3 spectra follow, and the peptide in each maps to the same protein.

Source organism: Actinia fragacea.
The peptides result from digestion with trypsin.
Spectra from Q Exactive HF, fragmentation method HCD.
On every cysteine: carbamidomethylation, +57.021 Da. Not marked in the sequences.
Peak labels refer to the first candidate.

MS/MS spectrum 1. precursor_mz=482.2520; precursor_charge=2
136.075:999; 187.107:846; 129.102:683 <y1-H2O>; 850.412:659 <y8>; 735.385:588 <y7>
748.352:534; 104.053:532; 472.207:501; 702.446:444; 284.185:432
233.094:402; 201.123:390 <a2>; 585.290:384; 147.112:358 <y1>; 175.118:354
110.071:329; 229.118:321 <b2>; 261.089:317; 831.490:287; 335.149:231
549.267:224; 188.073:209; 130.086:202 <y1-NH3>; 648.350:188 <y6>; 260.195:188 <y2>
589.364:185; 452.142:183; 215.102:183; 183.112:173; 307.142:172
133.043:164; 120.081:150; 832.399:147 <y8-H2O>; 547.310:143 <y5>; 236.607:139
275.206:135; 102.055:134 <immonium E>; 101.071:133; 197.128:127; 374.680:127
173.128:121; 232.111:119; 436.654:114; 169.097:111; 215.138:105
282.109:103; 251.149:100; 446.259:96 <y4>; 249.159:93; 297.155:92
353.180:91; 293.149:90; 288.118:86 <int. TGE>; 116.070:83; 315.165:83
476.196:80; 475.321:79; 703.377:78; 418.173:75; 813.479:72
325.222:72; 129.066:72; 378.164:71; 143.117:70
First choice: IDSTTGEIK
Estimated confidence: 0.99

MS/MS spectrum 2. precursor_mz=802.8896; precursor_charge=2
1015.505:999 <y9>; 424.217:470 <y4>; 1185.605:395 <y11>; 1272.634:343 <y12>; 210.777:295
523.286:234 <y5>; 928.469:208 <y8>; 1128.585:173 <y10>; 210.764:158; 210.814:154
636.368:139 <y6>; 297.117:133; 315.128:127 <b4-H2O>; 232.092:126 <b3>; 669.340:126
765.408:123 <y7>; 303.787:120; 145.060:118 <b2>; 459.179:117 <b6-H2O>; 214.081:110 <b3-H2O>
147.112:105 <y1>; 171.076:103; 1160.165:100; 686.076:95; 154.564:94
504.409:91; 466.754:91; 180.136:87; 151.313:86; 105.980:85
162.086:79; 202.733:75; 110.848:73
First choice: SGSTSGISYELVGGYK
Estimated confidence: 0.99

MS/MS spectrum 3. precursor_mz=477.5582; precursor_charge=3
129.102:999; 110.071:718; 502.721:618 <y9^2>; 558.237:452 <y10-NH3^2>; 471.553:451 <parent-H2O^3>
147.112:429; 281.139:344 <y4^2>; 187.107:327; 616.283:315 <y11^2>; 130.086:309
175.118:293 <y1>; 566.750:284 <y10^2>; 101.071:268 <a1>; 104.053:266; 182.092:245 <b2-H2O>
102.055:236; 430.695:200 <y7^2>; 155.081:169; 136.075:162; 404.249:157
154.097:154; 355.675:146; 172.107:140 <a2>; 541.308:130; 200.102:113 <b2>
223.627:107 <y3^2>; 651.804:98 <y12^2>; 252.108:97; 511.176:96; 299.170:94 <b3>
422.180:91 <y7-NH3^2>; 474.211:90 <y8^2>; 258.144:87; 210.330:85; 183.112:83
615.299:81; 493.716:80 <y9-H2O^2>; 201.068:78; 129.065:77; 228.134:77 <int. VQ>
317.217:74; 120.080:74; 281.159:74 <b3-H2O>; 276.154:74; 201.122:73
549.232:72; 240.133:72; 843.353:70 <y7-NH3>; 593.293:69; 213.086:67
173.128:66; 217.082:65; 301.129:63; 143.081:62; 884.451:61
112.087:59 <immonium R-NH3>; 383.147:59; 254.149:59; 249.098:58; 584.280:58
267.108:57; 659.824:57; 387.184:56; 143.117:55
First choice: QAVQGSPSDDRDR
Estimated confidence: 0.99

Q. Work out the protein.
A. Protocadherin-like protein (LOC116305706, A0A6P8J133, Actinia tenebrosa).